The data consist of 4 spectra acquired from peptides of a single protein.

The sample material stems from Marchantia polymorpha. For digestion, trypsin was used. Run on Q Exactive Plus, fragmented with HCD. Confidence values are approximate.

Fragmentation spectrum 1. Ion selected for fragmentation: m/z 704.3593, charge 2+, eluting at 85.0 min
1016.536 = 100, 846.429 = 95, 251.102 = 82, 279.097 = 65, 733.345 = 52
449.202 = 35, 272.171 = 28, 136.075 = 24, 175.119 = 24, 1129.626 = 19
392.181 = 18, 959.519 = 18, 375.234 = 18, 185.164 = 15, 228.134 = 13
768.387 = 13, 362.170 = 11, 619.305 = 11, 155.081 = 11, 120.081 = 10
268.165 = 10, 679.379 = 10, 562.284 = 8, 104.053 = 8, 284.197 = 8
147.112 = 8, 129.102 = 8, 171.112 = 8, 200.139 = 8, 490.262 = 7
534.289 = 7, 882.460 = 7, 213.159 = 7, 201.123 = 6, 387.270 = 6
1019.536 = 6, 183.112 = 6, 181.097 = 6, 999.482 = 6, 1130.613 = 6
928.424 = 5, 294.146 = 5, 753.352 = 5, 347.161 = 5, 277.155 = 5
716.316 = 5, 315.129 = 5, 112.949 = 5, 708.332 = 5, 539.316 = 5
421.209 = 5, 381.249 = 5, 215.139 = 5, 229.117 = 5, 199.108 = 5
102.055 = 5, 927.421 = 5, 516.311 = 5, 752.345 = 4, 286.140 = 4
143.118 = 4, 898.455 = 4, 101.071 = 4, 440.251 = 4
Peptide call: DYLGILNEDSLR (confident, 99%)
Peak labels: Imm-E 102.055, Imm-Y 136.075, int(LG-CO) 143.118, int(LG) 171.112, y1 175.119, int(SL-H2O) 183.112, int(LN-CO) 200.139, int(SL) 201.123, int(LN) 228.134, a2 251.102, int(YL) 277.155, b2 279.097, int(LGI) 284.197, y3 375.234, b3 392.181, a4 421.209, b4 449.202, y4 490.262, a5 534.289, b5 562.284, y5 619.305, y6-NH3 716.316, y6 733.345, y7 846.429, y8 959.519, y9 1016.536, y10 1129.626

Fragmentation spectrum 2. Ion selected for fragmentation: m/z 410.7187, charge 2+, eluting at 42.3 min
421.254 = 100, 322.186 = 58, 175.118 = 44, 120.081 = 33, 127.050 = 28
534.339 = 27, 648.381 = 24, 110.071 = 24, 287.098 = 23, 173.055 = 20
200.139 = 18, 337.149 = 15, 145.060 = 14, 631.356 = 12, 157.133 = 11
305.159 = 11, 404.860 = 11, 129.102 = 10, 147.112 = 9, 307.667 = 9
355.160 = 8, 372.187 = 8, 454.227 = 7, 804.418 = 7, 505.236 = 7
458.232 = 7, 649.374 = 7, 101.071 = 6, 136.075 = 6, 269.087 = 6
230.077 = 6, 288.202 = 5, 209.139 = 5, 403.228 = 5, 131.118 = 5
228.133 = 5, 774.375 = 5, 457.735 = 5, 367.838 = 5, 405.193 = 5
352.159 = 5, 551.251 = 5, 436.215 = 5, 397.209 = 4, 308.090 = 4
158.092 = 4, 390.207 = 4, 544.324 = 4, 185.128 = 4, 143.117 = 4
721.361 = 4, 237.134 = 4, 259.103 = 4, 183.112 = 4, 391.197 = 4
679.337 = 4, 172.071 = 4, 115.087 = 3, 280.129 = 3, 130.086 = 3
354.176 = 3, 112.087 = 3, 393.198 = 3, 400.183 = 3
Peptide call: GDNIVFR (confident, 99%)
Peak labels: Imm-R-NH3 112.087, Imm-F 120.081, a2 145.060, y1-NH3 158.092, b2 173.055, y1 175.118, int(NI-CO) 200.139, int(NI) 228.133, int(DN) 230.077, a3 259.103, b3-H2O 269.087, b3 287.098, y2-NH3 305.159, y2 322.186, a4 372.187, b4 400.183, y3 421.254, y4 534.339, y5-NH3 631.356, y5 648.381

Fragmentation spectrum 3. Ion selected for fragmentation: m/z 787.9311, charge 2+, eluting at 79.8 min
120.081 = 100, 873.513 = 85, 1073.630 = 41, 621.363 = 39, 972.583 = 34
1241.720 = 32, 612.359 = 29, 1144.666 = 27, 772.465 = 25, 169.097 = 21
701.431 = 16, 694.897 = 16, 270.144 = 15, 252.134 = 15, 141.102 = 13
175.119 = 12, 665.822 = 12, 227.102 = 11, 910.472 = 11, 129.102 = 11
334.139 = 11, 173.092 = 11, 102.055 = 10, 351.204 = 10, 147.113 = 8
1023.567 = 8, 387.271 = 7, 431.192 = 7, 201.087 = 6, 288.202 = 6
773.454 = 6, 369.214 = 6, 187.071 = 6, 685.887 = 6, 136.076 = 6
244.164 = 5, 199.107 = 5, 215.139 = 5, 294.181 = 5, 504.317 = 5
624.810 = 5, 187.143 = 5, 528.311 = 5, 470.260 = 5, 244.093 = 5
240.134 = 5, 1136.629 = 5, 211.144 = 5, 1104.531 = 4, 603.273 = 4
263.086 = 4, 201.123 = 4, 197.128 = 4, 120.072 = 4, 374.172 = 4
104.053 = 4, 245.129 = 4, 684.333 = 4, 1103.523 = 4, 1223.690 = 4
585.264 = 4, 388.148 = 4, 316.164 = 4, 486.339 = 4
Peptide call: ADFPATVTANTVVLR (confident, 99%)
Peak labels: Imm-F 120.081, int(PA-CO) 141.102, int(PA) 169.097, int(AT) 173.092, y1 175.119, b2 187.071, int(TV) 201.123, int(FP) 245.129, int(PAT-H2O) 252.134, int(PAT) 270.144, y2 288.202, int(FPA) 316.164, b3 334.139, int(PATV) 369.214, y3 387.271, b4 431.192, int(PATVT) 470.260, y4 486.339, y10-H2O 2+ 528.311, b6-H2O 585.264, b6 603.273, y12-H2O 2+ 612.359, y12 2+ 621.363, b7-H2O 684.333, y13-H2O 2+ 685.887, y13 2+ 694.897, y6 701.431, y7 772.465, y8 873.513, y9 972.583, y10 1073.630, y11 1144.666, y12 1241.720

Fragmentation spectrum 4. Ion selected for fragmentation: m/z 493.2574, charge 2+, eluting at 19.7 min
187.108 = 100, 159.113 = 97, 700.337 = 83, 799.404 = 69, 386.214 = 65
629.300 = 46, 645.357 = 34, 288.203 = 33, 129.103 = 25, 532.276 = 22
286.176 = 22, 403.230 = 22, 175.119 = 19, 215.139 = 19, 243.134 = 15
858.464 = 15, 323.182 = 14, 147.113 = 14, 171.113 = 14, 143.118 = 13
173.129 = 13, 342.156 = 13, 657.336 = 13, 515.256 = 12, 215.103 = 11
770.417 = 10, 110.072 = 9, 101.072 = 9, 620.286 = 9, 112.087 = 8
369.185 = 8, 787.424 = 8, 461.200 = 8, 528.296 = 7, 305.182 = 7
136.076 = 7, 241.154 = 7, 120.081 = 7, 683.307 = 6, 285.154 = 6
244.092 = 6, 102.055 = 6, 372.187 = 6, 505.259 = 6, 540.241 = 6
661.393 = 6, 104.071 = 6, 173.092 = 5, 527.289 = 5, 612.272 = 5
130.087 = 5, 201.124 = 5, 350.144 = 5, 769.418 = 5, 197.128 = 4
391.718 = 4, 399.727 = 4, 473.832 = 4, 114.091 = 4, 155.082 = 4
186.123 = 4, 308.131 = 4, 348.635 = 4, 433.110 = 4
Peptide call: SVVANEPGGR (confident, 99%)
Peak labels: Imm-E 102.055, Imm-R-NH3 112.087, int(VA-CO) 143.118, int(PG) 155.082, a2 159.113, int(VA) 171.113, y1 175.119, b2 187.108, int(NE) 244.092, int(VAN) 285.154, b3 286.176, y7-NH3 2+ 342.156, y4-NH3 369.185, y4 386.214, y5 515.256, y6-NH3 612.272, y6 629.300, y7-NH3 683.307, y7 700.337, y8 799.404

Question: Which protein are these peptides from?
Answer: MHD domain-containing protein (AXG93_1962s1760, A0A176WE10).

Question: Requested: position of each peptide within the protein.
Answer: GDNIVFR (12-18), DYLGILNEDSLR (94-105), SVVANEPGGR (172-181), ADFPATVTANTVVLR (319-333).

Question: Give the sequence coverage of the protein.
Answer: 9% coverage, from 44 of 507 residues.